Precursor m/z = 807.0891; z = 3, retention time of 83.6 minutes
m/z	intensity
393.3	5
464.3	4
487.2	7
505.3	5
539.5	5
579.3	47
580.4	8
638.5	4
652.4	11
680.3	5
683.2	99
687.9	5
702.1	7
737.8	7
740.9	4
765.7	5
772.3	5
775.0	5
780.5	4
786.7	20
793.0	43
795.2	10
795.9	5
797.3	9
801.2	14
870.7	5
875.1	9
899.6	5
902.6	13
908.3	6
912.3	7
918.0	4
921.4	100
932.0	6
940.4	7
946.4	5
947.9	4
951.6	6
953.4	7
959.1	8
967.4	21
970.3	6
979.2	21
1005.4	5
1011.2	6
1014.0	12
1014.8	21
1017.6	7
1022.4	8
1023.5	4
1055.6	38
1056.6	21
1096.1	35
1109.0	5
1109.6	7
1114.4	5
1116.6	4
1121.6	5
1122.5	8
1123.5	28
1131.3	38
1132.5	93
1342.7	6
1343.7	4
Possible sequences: {"[TMT6plex]-YADTLFDILVAGSMLAPGGTR with a sodium ion in place of a proton (+21.982 Da) (unlocalised)": "probable"}
Organism: Homo sapiens | Neutral mass: 2418.245 Da
Peaks accounted for:
- y18++, 921.4
- b3+, 579.3
- b20++, 1123.5
- b16++, 967.4
- precursor-H2O+++, 801.2
- y20++, 1014.0
- a4+ or b9++, 652.4
- b14++, 875.1
- b3+ M+1, 580.4
- b6+, 940.4
- y5+, 487.2
- y11+, 1017.6
- y14+, 1342.7
- b1+, 393.3
- y17++, 870.7
- y10+, 946.4
- b4+, 680.3
- b2+, 464.3
- y14+ M+1, 1343.7
- y12+, 1116.6

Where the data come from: Taxon: Homo sapiens. The sample: material: cell line lysate. The peptides come from proteins digested with trypsin. The instrument in this experiment was Orbitrap Fusion; ions were fragmented by CID. Fragment m/z values are accurate only to about 0.5.